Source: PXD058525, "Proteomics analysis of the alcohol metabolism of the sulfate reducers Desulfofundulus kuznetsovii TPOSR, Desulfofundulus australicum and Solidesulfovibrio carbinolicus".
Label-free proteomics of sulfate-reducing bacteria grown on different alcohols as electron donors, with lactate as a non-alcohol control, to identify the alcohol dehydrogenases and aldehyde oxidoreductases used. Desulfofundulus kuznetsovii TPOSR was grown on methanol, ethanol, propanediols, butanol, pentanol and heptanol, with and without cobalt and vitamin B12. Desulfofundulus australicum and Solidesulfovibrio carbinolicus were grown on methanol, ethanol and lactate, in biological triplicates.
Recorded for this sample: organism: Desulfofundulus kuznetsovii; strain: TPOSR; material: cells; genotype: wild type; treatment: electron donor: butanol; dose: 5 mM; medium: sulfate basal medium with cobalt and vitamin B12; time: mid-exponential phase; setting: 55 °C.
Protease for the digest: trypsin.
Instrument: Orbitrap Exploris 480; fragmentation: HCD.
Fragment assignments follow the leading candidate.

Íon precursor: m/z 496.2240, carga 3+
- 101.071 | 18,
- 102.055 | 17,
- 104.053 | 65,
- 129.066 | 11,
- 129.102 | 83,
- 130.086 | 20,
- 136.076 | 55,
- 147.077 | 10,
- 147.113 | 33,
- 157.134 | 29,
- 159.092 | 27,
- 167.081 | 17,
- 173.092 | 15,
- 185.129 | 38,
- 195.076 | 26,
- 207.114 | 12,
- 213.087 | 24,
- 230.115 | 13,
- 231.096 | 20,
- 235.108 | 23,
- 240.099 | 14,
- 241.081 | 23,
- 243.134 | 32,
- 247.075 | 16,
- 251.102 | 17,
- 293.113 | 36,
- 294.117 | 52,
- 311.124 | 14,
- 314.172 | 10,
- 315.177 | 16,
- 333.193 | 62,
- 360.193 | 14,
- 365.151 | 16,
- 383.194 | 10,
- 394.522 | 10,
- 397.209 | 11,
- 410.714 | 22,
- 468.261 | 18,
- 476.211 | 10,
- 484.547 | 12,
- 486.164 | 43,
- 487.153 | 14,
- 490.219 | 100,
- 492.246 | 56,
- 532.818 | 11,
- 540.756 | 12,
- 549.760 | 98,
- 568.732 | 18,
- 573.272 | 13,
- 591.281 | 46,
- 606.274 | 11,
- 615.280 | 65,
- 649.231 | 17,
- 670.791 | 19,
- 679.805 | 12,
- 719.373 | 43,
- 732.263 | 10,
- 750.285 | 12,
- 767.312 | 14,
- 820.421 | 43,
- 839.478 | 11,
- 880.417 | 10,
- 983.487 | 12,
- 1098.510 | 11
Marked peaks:
- 147.113: y1
- 333.193: y2
- 591.281: y4
- 719.373: y5
- 360.193: y5++
- 820.421: y6
- 410.714: y6++
- 983.487: y7
- 492.246: y7++
- 1098.510: y8
- 549.760: y8++
- 615.280: y9++
- 679.805: y10++
- 129.102: y1-H2O
- 130.086: y1-NH3
- 573.272: y4-H2O
- 540.756: y8-H2O++
- 606.274: y9-H2O++
- 670.791: y10-H2O++
- 240.099: b2-H2O
- 241.081: b2-NH3
- 486.164: b4-H2O
- 487.153: b4-NH3
- 649.231: b5-H2O
- 750.285: b6-H2O
- 568.732: b9-H2O++
- 101.071: a1
- 230.115: a2
- 490.219: p-H2O+++
- 247.075: internal MD
- 102.055: imm. E
- 104.053: imm. M
- 136.076: imm. Y
- 159.092: imm. W
Suggested sequence: QEMDYTKEEWK
P(correct): 99%
Modified residues: none; Precursor mass error: +3.7 ppm; Matched intensity: 67%; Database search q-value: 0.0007; Peptide ends: one end was not made by the enzyme; Order not fixed by the main ion series: none